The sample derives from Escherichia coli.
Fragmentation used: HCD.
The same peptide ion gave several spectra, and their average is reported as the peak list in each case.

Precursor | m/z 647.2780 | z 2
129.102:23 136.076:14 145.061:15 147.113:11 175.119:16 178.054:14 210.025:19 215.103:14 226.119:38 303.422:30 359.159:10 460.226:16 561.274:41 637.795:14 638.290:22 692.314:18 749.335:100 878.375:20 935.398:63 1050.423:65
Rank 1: GSVDGEGMTNNGR 0.99
PTMs: none
Chemical formula: C48H80N18O22S
Theoretical neutral mass: 1292.5415 Da
Matched intensity: 74%
Backbone bonds with an ion: 9 of 12
Annotation:
145.061	b(2)
175.119	y(1)
215.103	int(VD)
226.119	b(3)-H2O
359.159	b(4)
460.226	y(4)
561.274	y(5)
692.314	y(6)
749.335	y(7)
878.375	y(8)
935.398	y(9)
1050.423	y(10)